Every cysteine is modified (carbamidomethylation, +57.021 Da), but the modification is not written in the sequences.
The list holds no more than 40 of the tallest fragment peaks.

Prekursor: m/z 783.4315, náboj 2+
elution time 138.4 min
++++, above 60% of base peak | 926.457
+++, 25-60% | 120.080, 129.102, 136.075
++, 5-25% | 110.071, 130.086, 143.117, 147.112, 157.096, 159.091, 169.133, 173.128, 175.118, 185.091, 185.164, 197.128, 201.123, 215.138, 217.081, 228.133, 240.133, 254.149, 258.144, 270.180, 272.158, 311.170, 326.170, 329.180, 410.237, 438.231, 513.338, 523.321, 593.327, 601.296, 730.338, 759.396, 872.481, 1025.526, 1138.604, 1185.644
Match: VGLGTLVPVEYFGSK (confidence 99%)
Modifications: none; Monoisotopic mass: 1564.8501 Da; Precursor mass error: -1.1 ppm; Backbone bonds with an ion: 9 of 14; Protein match: Lysine-specific demethylase (KDM3B, A0A671VC46)
Ion assignments: 926.457 [y(8)]; 120.080 [immonium F]; 129.102 [a(2)]; 136.075 [immonium Y]; 1025.526 [y(9)]; 523.321 [b(6)-H2O]; 147.112 [y(1)]; 601.296 [y(5)]; 197.128 [internal VP]; 169.133 [internal VP-CO]; 438.231 [y(4)]; 254.149 [internal LGT-H2O]; 270.180 [b(3)]; 130.086 [y(1)-NH3]; 326.170 [internal PVE]; 410.237 [b(5)-H2O]; 1138.604 [y(10)]; 157.096 [b(2)]; 730.338 [y(6)]; 215.138 [internal TL]; 272.158 [internal LGT]; 329.180 [internal GLGT]; 228.133 [internal GLG]

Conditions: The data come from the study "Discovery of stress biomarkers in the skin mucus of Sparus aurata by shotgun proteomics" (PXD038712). Sample from Sparus aurata. The sample: material: skin mucus; treatment: hypoxia. Digested with trypsin. MS/MS acquired on Q Exactive.